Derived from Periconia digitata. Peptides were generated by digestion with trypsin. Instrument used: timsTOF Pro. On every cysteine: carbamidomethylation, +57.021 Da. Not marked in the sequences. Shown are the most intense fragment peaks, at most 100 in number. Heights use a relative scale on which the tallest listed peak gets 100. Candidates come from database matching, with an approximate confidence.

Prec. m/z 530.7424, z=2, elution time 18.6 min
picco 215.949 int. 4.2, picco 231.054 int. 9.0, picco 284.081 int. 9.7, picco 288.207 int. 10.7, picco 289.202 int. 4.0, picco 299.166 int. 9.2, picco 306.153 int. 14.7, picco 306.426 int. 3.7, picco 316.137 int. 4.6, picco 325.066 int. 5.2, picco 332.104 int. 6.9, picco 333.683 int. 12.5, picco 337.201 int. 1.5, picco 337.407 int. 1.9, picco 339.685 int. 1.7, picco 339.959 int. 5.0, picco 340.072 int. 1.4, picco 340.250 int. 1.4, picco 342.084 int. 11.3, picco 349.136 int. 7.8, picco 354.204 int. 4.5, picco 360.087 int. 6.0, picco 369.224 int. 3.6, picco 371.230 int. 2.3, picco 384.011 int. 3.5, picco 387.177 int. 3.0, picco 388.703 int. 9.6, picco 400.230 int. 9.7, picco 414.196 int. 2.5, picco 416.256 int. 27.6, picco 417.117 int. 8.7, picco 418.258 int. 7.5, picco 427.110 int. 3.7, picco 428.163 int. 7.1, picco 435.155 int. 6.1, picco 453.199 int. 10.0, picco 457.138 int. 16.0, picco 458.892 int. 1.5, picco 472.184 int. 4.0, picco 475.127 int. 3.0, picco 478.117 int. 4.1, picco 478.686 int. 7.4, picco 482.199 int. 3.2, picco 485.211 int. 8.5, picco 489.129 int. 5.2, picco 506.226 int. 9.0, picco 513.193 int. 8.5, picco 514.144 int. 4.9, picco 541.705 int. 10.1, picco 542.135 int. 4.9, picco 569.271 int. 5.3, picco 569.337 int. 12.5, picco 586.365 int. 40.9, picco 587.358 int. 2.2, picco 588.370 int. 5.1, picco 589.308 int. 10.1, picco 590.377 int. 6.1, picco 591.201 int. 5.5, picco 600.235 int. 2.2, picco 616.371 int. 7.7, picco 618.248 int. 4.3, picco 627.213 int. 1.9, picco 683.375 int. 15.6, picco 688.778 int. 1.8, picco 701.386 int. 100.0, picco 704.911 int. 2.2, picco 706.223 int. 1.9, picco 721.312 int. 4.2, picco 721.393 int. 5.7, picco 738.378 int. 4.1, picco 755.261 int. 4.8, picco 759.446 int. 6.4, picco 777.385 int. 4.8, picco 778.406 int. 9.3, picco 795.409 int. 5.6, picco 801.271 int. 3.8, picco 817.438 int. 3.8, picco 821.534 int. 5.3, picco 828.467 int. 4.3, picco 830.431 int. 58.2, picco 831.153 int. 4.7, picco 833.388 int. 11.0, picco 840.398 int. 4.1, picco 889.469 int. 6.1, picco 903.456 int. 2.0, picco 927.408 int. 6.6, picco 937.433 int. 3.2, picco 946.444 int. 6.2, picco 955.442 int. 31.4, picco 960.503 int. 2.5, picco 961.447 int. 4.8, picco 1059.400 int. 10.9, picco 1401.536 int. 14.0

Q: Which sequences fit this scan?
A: DDEDGIQIR
How sure: firm
Alternatives: none close

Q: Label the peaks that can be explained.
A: 288.207 = y2, 332.104 = a3, 342.084 = b3-H2O, 414.196 = DGIQ internal, 416.256 = y3, 475.127 = b4, 514.144 = b5-H2O, 569.337 = y5-NH3, 586.365 = y5, 627.213 = b6-H2O, 683.375 = y6-H2O, 701.386 = y6, 830.431 = y7

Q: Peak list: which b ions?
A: b4.

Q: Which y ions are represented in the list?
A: y2, y3, y5, y6 and y7.

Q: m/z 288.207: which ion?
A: You are looking at y2 at m/z 288.207, which corresponds to the last 2 residues (IR), charge 1+.